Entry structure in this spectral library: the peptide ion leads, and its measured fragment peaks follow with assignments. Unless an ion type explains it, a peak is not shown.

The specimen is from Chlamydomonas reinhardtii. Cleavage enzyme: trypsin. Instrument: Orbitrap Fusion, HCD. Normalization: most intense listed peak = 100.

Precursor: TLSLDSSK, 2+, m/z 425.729
129.102:9 <y_1-H2O>,
130.086:5 <y_1-NH3>,
147.113:7 <y_1>,
173.128:6 <internal-LS-CO>,
183.112:1 <internal-LS-H2O>,
187.144:100 <a_2>,
201.123:4 <internal-LS>,
215.139:14 <b_2>,
216.134:3 <y_2-H2O>,
234.145:7 <y_2>,
302.171:1 <b_3>,
303.166:1 <y_3-H2O>,
316.149:5 <internal-SLD>,
321.176:13 <y_3>,
403.181:1 <internal-SLDS>,
416.724:2 <parent-H2O²⁺>,
436.203:11 <y_4>,
549.288:8 <y_5>,
618.308:4 <y_6-H2O>,
636.319:83 <y_6>,
749.403:3 <y_7>
ID confidence: firm